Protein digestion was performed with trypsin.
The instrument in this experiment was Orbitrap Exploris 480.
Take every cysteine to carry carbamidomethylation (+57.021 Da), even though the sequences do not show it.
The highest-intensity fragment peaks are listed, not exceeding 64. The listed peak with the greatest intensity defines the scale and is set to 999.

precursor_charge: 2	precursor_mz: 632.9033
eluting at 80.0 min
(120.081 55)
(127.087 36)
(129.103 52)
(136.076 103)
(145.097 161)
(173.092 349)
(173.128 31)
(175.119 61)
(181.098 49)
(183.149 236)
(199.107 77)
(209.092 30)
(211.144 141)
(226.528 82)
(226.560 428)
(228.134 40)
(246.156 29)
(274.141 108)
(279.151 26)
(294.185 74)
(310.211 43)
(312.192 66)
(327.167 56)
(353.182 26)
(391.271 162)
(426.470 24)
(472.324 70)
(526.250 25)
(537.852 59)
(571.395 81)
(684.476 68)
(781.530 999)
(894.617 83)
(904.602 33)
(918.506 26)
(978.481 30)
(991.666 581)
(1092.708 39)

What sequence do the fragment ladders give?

Taking the precursor at m/z 632.9033 with its charge of 2+, we get a neutral mass of 1263.792 Da.

With water plus a proton (19.018) as the starting point, the y ladder from the C-terminus reads:
y1 175.119: +156.101 = R
y2 246.156: +71.037 = A
y4 472.324: +226.168 = a gap consistent with L/I + L/I
y5 571.395: +99.071 = V
y6 684.476: +113.081 = L/I
y7 781.530: +97.054 = P
y8 894.617: +113.087 = L/I
y9 991.666: +97.049 = P
y10 1092.708: +101.042 = T
From the end of the y ladder to the whole peptide (MH+): 172.09 = a gap (could be A + T, in either order)

b series read N-terminus first; origin at a proton (1.007):
b2 173.092: +172.085 = a gap (could be A + T, in either order)
b3 274.141: +101.049 = T

From these steps alone: [172.085 Da]TPLPLV[226.168 Da]AR. Mass does not tell L from I, so L stands for either.

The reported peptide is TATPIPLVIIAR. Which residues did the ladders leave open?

172.085: TA, 172.085 by calculation
226.168: II, 226.168 by calculation
The whole peptide comes to 1263.791 Da, against 1263.792 measured.

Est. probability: 99%
Peak identities: 175.119 [y1] | 246.156 [y2] | 472.324 [y4] | 571.395 [y5] | 684.476 [y6] | 781.530 [y7] | 391.271 [y7++] | 894.617 [y8] | 991.666 [y9] | 1092.708 [y10] | 173.092 [b2] | 274.141 [b3] | 537.852 [y10-H2O++] | 353.182 [b4-H2O] | 145.097 [a2] | 181.098 [int. TP-H2O] | 183.149 [int. PI-CO] | 199.107 [int. TP] | 211.144 [int. PI] | 310.211 [int. PLV] | 312.192 [int. TPI]